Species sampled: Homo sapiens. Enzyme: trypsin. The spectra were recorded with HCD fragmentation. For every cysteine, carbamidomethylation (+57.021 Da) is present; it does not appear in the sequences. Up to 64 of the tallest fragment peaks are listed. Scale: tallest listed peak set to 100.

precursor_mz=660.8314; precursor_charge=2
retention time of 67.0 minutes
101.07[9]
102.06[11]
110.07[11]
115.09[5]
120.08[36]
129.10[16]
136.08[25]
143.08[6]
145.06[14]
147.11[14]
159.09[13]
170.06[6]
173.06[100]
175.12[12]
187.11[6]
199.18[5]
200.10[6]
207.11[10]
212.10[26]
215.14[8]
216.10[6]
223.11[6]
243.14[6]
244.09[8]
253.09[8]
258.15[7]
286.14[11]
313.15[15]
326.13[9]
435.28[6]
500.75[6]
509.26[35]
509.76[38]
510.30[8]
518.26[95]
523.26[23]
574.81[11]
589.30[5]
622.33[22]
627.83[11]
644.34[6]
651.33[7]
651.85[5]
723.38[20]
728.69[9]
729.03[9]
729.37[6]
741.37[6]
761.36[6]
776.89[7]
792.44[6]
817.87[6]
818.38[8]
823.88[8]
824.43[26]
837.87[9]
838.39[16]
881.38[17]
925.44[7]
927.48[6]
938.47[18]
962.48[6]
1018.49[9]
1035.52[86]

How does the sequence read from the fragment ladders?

With m/z 660.8314 and charge 2+, the precursor has a neutral mass of 1319.648 Da.

With water plus a proton (19.018) as the starting point, the y ladder from the C-terminus reads:
y1 175.12: +156.10 = R
y(n) 523.26: +348.14 = a gap (residues unknown)
y(n) 622.33: +99.07 = V
y(n) 723.38: +101.05 = T
y(n) 824.43: +101.05 = T
y(n) 938.47: +114.04 = N
y(n) 1035.52: +97.05 = P
Whole peptide (MH+) minus the last y ion: 285.14 = possibly E + R, or V + W (order not shown)

b ladder from the N-terminus, baseline proton = 1.007:
b(n) 173.06: +172.05 = possibly D + G (order not shown)
b(n) 286.14: +113.08 = L/I

Partial sequence: {172.05}LPNTTV{348.14}R. Leu and Ile weigh the same, so both are written L.

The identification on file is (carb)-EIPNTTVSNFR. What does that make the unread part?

172.05 Da is (carb)-E, whose residues add up to 172.048.
348.14 Da is SNF, whose residues add up to 348.143.
Calculated mass 1319.647 Da; observed 1319.648 Da.

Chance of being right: 99%
What each peak is:
| m/z | ion |
|---|---|
| 102.06 | imm E |
| 120.08 | imm F |
| 145.06 | a1 |
| 173.06 | b1 |
| 175.12 | y1 |
| 187.11 | VS internal |
| 212.10 | PN internal |
| 216.10 | NT internal |
| 258.15 | a2 |
| 286.14 | b2 |
| 313.15 | PNT internal |
| 509.26 | y9-H2O++ |
| 509.76 | y9-NH3++ |
| 518.26 | y9++ |
| 523.26 | y4 |
| 574.81 | y10++ |
| 622.33 | y5 |
| 723.38 | y6 |
| 824.43 | y7 |
| 938.47 | y8 |
| 1018.49 | y9-NH3 |
| 1035.52 | y9 |